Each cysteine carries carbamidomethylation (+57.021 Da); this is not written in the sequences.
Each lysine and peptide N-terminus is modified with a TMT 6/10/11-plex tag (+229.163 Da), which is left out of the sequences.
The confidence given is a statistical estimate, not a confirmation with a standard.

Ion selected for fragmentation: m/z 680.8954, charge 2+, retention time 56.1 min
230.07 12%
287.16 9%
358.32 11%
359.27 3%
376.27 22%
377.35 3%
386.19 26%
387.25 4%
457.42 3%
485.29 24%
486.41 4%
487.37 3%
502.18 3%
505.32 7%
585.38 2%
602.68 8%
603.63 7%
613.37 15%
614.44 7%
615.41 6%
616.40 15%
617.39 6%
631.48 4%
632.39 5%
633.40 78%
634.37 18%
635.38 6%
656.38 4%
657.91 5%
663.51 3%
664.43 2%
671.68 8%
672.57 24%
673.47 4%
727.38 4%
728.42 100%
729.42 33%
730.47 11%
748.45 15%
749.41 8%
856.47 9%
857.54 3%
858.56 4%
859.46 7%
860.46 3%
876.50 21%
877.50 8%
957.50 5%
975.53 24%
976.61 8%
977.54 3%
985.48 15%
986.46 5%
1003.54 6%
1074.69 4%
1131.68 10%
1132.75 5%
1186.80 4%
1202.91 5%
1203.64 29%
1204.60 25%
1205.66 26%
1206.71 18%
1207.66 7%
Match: GVVQDQEK 0.99
Elemental formula: C53[13C]8H103N13[15N]2O19; Calculated monoisotopic mass: 1359.7764 Da; Precursor error: -0.1 ppm; Intensity explained: 67%; Cleavages seen: 7 of 7; From protein: DEAD/DEAH box helicase-like (Synpcc7942_1065, Q31PC4)
Fragment ions: {"287.16": "b1+", "358.32": "a2+ or y1-H2O+", "376.27": "y1+", "377.35": "y1+ iso1", "386.19": "b2+", "387.25": "b2+ iso1", "457.42": "a3+", "485.29": "b3+", "486.41": "b3+ iso1", "505.32": "y2+", "585.38": "a4+", "613.37": "b4+", "614.44": "b4+ iso1", "616.40": "y3-NH3+", "617.39": "y3-NH3+ iso1", "633.40": "y3+", "634.37": "y3+ iso1", "671.68": "precursor-H2O++", "728.42": "b5+", "729.42": "b5+ iso1", "748.45": "y4+", "749.41": "y4+ iso1", "856.47": "b6+", "857.54": "b6+ iso1", "859.46": "y5-NH3+", "860.46": "y5-NH3+ iso1", "876.50": "y5+", "877.50": "y5+ iso1", "975.53": "y6+", "976.61": "y6+ iso1", "985.48": "b7+", "986.46": "b7+ iso1", "1074.69": "y7+"}

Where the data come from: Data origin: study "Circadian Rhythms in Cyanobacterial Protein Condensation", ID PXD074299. Species: Synechococcus elongatus PCC 7942 = FACHB-805. Sample details: strain: PCC 7942; time: dawn; extract: insoluble pellet fraction. enzyme=trypsin. Fragmentation was carried out by CID, with Orbitrap Fusion Lumos as the instrument. Fragment tolerance: 0.5 m/z.